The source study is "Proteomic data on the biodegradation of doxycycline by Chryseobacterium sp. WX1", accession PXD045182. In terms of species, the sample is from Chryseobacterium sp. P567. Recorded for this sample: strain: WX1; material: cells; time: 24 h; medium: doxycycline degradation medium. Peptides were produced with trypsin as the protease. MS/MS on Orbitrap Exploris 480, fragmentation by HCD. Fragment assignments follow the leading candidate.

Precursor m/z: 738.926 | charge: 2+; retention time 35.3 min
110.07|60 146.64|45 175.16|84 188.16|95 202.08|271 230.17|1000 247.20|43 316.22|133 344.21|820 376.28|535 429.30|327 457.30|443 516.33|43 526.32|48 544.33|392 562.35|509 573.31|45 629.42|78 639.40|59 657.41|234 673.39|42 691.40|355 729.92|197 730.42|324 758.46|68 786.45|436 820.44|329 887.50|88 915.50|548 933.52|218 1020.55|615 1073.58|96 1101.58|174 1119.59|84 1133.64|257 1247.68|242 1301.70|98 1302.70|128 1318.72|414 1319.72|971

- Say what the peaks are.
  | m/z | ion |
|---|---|
| 230.17 | intact tag |
| 316.22 | a1 |
| 344.21 | b1 |
| 376.28 | y1 |
| 429.30 | a2 |
| 457.30 | b2 |
| 516.33 | a3 |
| 526.32 | b3-H2O |
| 544.33 | b3 |
| 562.35 | y2 |
| 629.42 | a4 |
| 639.40 | b4-H2O |
| 657.41 | b4 |
| 673.39 | y3-H2O |
| 691.40 | y3 |
| 729.92 | precursor-H2O^2+ |
| 730.42 | precursor-NH3^2+ |
| 758.46 | a5 |
| 786.45 | b5 |
| 820.44 | y4 |
| 887.50 | a6 |
| 915.50 | b6 |
| 933.52 | y5 |
| 1020.55 | y6 |
| 1073.58 | a7 |
| 1101.58 | b7 |
| 1133.64 | y7 |

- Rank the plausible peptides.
  [+229.1629]-NISLEEWK[+229.1629] [very strong]

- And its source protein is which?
  GTPase HflX (hflX, A0ABM8K7R1, Chryseobacterium gambrini), residues 353 to 360; it is shared, with other genes numbering 1.